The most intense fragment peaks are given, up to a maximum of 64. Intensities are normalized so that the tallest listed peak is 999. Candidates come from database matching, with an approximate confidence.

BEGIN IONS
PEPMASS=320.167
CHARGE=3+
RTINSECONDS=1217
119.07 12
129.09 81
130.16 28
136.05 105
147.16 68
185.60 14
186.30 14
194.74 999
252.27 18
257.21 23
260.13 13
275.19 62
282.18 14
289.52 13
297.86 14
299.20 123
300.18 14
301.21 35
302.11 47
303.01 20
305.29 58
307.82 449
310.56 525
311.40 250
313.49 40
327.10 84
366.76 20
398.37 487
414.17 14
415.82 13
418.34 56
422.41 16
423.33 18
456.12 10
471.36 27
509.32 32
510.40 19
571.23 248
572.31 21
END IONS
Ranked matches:
1. YYEDIKK (99%)
Mods: none; Molecular formula: C45H67N9O14; Calculated monoisotopic mass: 957.4807 Da; Backbone bonds with an ion: 5 of 6; Source protein: Sigma-54 modulation protein (BT_2741, Q8A462); Protein's organism: Bacteroides thetaiotaomicron; Measured neutral mass: 957.479 Da; Stretches of unproven order: E3-D4
Fragment assignments:
147.16	y1
275.19	y2
194.74	y3 2+
398.37	y6 2+
327.10	b2
571.23	b4
129.09	y1-H2O
257.21	y2-H2O
307.82	y5-H2O 2+
299.20	a2
136.05	imm(Y)
572.31	b4 iso1

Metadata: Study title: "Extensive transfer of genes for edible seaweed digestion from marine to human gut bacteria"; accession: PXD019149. The sample was prepared from Bacteroides thetaiotaomicron. Bacteroides thetaiotaomicron strain 3731 was grown on seaweed-derived carrageenan or galactose as the sole carbon source, in triplicate. Soluble, secreted and membrane proteomes were enriched and analysed by LC-MS/MS to find proteins used in seaweed polysaccharide degradation. Conditions of this sample: strain: 3731. Digestion was done with trypsin. Data were collected with CID fragmentation on LTQ Orbitrap Classic. Expect fragment mass errors of up to 0.5 m/z.